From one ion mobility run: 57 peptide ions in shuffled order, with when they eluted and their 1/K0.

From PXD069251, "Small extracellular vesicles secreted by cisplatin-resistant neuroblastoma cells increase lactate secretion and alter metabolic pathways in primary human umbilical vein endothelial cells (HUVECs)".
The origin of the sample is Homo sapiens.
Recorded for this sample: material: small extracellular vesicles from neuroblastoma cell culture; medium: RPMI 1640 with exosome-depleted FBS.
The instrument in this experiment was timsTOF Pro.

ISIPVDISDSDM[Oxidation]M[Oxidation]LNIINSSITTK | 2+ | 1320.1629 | 49.2 min | 1.325
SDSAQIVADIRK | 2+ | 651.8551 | 19.3 min | 0.950
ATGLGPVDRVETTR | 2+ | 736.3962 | 19.4 min | 1.044
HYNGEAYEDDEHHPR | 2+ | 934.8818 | 9.4 min | 1.086
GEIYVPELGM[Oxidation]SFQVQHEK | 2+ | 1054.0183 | 36.4 min | 1.293
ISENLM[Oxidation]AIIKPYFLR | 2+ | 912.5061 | 45.8 min | 1.197
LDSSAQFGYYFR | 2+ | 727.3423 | 36.8 min | 1.000
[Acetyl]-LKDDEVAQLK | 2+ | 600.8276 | 21.1 min | 0.927
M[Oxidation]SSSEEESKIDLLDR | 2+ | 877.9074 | 24.0 min | 1.080
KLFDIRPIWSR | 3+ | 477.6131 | 36.2 min | 0.790
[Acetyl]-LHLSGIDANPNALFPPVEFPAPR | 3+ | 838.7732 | 55.5 min | 0.930
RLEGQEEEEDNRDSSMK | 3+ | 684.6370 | 9.8 min | 0.912
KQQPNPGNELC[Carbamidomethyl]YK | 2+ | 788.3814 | 13.8 min | 1.013
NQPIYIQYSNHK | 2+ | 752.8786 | 18.6 min | 1.023
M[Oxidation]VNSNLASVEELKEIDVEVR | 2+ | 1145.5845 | 38.9 min | 1.228
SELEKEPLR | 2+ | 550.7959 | 12.4 min | 0.876
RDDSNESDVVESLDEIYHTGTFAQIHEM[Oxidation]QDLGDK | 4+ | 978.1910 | 43.2 min | 1.075
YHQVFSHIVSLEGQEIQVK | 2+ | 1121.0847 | 33.0 min | 1.245
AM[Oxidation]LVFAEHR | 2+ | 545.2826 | 17.2 min | 0.877
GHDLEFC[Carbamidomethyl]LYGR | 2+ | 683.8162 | 29.5 min | 0.961
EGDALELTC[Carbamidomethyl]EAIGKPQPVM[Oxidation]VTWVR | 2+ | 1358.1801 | 43.1 min | 1.379
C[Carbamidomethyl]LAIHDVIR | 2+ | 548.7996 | 23.2 min | 0.873
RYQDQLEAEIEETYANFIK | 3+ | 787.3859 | 53.5 min | 1.030
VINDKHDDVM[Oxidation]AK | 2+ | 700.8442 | 9.1 min | 0.989
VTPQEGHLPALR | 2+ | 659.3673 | 20.0 min | 0.964
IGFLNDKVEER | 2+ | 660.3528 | 23.6 min | 0.993
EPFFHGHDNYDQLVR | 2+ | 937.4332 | 26.8 min | 1.096
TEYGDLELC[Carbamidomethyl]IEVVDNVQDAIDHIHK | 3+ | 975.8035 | 54.8 min | 1.062
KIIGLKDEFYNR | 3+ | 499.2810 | 22.5 min | 0.822
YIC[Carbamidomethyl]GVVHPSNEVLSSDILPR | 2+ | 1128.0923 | 37.3 min | 1.235
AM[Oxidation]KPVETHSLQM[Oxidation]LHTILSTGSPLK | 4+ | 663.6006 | 31.4 min | 0.893
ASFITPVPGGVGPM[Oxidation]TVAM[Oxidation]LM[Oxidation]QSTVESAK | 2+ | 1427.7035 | 46.3 min | 1.376
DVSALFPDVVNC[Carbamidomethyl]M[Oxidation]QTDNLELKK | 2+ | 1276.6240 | 42.8 min | 1.297
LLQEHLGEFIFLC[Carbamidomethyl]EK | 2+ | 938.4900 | 44.9 min | 1.160
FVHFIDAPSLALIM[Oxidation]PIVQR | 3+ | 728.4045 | 51.3 min | 0.927
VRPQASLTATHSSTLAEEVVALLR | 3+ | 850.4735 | 47.2 min | 0.989
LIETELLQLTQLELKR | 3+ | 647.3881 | 50.3 min | 0.914
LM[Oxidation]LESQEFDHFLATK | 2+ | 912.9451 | 38.8 min | 1.165
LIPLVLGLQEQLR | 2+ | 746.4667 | 51.9 min | 1.084
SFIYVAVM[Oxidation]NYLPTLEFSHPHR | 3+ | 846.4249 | 49.6 min | 0.995
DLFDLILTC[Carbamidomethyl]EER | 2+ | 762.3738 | 56.1 min | 1.016
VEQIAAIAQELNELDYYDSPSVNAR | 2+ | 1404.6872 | 53.4 min | 1.354
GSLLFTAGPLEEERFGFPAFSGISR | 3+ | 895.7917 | 54.1 min | 0.966
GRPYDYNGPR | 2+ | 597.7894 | 11.8 min | 0.900
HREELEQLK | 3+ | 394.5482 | 10.2 min | 0.751
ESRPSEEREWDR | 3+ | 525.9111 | 10.2 min | 0.805
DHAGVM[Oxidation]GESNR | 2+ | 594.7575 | 8.9 min | 0.864
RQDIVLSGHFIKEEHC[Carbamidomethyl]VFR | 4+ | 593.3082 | 25.7 min | 0.858
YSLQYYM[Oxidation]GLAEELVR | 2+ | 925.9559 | 51.2 min | 1.107
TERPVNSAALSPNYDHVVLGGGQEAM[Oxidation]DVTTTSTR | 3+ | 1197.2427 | 29.4 min | 1.099
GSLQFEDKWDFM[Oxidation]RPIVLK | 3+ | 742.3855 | 38.8 min | 0.952
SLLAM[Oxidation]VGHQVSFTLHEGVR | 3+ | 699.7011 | 38.0 min | 0.963
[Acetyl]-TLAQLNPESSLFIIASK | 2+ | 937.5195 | 55.3 min | 1.155
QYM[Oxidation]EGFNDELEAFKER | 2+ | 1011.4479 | 32.5 min | 1.152
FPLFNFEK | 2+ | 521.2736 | 43.1 min | 0.862
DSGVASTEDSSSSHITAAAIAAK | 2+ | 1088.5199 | 22.9 min | 1.248
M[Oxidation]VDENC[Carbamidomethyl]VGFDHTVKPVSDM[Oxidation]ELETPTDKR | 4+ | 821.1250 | 25.0 min | 1.026